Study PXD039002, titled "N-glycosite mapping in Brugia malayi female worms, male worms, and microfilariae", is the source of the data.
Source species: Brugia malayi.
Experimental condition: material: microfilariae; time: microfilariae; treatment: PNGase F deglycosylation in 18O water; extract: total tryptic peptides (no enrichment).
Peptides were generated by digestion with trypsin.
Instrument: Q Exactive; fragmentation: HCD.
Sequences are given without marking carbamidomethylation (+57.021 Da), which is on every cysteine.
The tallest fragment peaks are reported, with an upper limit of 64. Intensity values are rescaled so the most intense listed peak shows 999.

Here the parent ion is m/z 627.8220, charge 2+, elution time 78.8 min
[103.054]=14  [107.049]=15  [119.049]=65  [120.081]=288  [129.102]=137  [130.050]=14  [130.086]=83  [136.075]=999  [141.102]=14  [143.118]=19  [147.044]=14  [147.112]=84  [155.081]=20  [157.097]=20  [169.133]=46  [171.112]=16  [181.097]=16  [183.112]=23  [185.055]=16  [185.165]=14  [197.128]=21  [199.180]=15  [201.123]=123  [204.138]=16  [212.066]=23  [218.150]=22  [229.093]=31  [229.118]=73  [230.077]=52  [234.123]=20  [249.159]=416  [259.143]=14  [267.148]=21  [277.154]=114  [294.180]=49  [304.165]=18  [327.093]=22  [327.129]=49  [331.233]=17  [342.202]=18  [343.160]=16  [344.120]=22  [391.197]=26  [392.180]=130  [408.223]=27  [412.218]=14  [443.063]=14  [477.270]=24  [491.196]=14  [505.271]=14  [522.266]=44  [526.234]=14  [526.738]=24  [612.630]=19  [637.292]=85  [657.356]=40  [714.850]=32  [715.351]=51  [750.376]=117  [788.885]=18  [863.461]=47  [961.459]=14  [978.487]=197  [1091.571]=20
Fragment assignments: 147.112 = y1 +K; 294.180 = y2 +F; 408.223 = y3 +N; 522.266 = y4 +N; 637.292 = y5 +D; 750.376 = y6 +I; 863.461 = y7 +I; 978.487 = y8 +D; 1091.571 = y9 +L; 277.154 = b2 +YL; 392.180 = b3 +D; 961.459 = b8; 129.102 = y1-H2O; 130.086 = y1-NH3; 391.197 = y3-NH3; 259.143 = b2-H2O; 249.159 = a2; 201.123 = int. LD-CO; 229.093 = int. NN; 229.118 = int. LD; 230.077 = int. DN; 342.202 = int. LDI; 343.160 = int. IDN; 344.120 = int. DNN; 120.081 = imm F; 136.075 = imm Y
Peptide matches:
1. YLDIIDNNFK | 0.99
Modified residues: none; Formula: C58H87N13O18; Share of listed intensity explained: 79%; Source protein: ATP synthase subunit b (Bma-asb-1, A0A0H5S422); Location: 201-210; Measured neutral mass: 1253.629 Da